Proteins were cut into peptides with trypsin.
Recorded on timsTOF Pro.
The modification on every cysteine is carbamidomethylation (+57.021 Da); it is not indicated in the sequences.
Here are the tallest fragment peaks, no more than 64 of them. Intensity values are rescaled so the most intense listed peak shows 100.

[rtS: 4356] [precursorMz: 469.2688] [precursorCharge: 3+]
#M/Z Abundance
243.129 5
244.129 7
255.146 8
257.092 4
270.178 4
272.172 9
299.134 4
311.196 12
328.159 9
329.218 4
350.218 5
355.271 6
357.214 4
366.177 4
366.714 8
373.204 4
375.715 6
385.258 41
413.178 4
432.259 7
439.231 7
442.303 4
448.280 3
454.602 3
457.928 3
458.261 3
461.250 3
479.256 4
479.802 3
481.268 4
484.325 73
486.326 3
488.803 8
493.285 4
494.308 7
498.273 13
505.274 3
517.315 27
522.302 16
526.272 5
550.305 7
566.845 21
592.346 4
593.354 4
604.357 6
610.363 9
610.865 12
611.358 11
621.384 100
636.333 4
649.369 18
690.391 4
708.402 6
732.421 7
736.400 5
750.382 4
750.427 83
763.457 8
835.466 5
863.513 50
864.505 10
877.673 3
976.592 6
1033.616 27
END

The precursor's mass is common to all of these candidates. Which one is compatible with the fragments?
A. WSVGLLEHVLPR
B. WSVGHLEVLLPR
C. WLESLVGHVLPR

Pick A, WSVGLLEHVLPR.

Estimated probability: 99%
Fragment matches: y2 = 272.17; y3 = 385.26; y4 = 484.33; y5 = 621.38; y5++ = 311.20; y6 = 750.43; y6++ = 375.72; y7 = 863.51; y7++ = 432.26; y8 = 976.59; y8++ = 488.80; y9 = 1033.62; y9++ = 517.32; y10++ = 566.85; y11++ = 610.36; y2-NH3 = 255.15; y5-NH3 = 604.36; y6-H2O = 732.42; y6-H2O++ = 366.71; y8-H2O++ = 479.80; int. SVG = 244.13; int. HVL = 350.22; int. SVGL = 357.21; int. EHV = 366.18; y11++ iso1 = 610.87